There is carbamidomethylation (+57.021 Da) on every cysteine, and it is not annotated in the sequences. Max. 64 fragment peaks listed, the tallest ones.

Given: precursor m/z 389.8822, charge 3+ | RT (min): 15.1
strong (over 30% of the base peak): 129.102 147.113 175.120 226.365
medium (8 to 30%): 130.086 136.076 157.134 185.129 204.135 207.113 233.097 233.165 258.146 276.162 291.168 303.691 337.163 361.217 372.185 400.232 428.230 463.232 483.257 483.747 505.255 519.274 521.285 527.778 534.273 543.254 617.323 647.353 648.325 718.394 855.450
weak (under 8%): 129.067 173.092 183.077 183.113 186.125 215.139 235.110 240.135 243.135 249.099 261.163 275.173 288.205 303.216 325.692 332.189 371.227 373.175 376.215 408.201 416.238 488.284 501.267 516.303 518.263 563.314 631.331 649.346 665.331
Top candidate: LAQHALAGMQK - 0.99
Mods: none; Theoretical neutral mass: 1166.6230 Da; Bonds covered: 9 of 10; Source protein: Brefeldin A-inhibited guanine nucleotide-exchange protein 3 (ARFGEF3, Q5TH69); Location: 64-74; Taxon: Homo sapiens
Fragment assignments: y1-H2O (129.10); y1-NH3 (130.09); y1 (147.11); a2 (157.13); b2 (185.13); y2-NH3 (258.15); y2 (275.17); int. AQH (337.16); int. AQHA (408.20); y8^2+ (428.23); y4 (463.23); y9-NH3^2+ (483.75); b5 (521.29); y10^2+ (527.78); y5 (534.27); y6 (647.35); y7 (718.39); y8 (855.45)

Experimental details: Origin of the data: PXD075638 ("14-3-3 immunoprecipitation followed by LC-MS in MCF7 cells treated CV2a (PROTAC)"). Taxonomy: Homo sapiens. The study tests whether a molecular glue-based PROTAC (CV2a), linking a 14-3-3/ERα stabilizer to a VHL ligand, stabilizes the 14-3-3/ERα complex in cells. MCF7 cells were treated with vehicle (DMSO) or 10 µM CV2a for 6 or 24 h, and endogenous 14-3-3 was immunoprecipitated and its interactors were profiled by label-free LC-MS/MS. The sample: strain: MCF7; material: cells; extract: pan-14-3-3 immunoprecipitation. enzyme=trypsin. Fragment spectra were generated by HCD and measured on Orbitrap Exploris 480.